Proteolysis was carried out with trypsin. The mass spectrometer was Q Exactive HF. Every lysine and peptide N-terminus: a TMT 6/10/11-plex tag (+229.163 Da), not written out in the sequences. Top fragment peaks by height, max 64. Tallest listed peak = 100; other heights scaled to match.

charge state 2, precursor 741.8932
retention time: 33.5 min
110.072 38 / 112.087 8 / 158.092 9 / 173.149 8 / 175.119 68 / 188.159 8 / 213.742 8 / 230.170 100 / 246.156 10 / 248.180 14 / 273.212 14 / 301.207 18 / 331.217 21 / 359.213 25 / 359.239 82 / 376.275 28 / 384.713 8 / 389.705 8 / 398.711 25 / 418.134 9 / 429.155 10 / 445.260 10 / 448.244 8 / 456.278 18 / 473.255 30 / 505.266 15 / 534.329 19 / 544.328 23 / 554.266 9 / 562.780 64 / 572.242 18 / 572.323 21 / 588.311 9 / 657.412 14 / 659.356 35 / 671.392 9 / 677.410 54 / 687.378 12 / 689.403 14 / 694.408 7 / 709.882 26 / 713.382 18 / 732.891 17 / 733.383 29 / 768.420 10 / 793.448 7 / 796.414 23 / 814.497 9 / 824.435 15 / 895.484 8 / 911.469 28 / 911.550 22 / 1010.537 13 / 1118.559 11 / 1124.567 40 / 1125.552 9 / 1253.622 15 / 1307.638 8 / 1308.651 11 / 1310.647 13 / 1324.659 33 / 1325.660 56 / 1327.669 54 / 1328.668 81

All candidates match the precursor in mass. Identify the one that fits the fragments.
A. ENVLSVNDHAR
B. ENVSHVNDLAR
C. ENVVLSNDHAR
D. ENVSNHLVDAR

B

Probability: 0.99
Assigned peaks: 230.170 [whole tag], 359.239 [y3], 175.119 [y1], 562.780 [b8++], 110.072 [H immonium], 659.356 [b4], 473.255 [b2], 733.383 [parent-NH3++], 911.469 [y8], 359.213 [b1], 398.711 [b5++], 544.328 [a3], 796.414 [b5], 572.323 [b3], 331.217 [a1], 732.891 [parent-H2O++], 505.266 [b7++], 824.435 [y7], 1010.537 [y9], 687.378 [y6], 445.260 [a2], 246.156 [y2], 768.420 [a5], 158.092 [y1-NH3], 554.266 [b8-NH3++], 588.311 [y5], 895.484 [b6], 112.087 [R-NH3 immonium], 448.244 [b6++], 389.705 [b5-H2O++]